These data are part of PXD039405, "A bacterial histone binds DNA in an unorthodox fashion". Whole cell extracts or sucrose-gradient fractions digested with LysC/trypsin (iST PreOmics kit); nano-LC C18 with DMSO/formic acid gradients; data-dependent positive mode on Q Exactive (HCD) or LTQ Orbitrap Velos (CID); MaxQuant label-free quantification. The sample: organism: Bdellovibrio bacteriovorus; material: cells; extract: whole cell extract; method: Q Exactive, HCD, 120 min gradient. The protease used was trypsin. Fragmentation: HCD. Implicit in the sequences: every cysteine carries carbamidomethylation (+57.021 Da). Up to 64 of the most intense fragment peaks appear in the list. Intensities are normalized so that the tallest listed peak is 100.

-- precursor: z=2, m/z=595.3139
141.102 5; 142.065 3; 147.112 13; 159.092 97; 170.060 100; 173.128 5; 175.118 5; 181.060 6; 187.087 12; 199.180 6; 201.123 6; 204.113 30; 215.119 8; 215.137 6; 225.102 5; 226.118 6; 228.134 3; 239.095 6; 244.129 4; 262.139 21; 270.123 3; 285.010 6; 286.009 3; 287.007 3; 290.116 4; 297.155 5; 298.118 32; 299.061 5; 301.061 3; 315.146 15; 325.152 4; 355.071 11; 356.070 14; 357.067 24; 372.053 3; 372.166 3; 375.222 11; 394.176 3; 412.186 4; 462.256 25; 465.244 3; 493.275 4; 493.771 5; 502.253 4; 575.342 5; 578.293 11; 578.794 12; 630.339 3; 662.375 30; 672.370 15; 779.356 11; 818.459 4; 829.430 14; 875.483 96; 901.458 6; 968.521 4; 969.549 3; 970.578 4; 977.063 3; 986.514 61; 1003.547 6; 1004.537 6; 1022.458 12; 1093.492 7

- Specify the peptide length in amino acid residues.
  11 residues long.

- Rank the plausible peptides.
  1. WQGGVSLSLDK: 0.99

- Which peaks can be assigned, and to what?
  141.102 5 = none; 142.065 3 = none; 147.112 13 = y1; 159.092 97 = Imm-W; 170.060 100 = none; 173.128 5 = int SL-CO; 175.118 5 = none; 181.060 6 = none; 187.087 12 = none; 199.180 6 = none; 201.123 6 = int SL; 204.113 30 = none; 215.119 8 = none; 215.137 6 = none; 225.102 5 = none; 226.118 6 = none; 228.134 3 = none; 239.095 6 = none; 244.129 4 = y2-H2O; 262.139 21 = y2; 270.123 3 = none; 285.010 6 = none; 286.009 3 = none; 287.007 3 = none; 290.116 4 = none; 297.155 5 = none; 298.118 32 = b2-NH3; 299.061 5 = none; 301.061 3 = none; 315.146 15 = b2; 325.152 4 = none; 355.071 11 = none; 356.070 14 = none; 357.067 24 = none; 372.053 3 = none; 372.166 3 = b3; 375.222 11 = y3; 394.176 3 = none; 412.186 4 = none; 462.256 25 = y4; 465.244 3 = none; 493.275 4 = y10-H2O(2+); 493.771 5 = y10-NH3(2+); 502.253 4 = none; 575.342 5 = y5; 578.293 11 = none; 578.794 12 = none; 630.339 3 = none; 662.375 30 = y6; 672.370 15 = none; 779.356 11 = none; 818.459 4 = y8; 829.430 14 = none; 875.483 96 = y9; 901.458 6 = none; 968.521 4 = none; 969.549 3 = none; 970.578 4 = none; 977.063 3 = none; 986.514 61 = y10-NH3; 1003.547 6 = y10; 1004.537 6 = none; 1022.458 12 = none; 1093.492 7 = none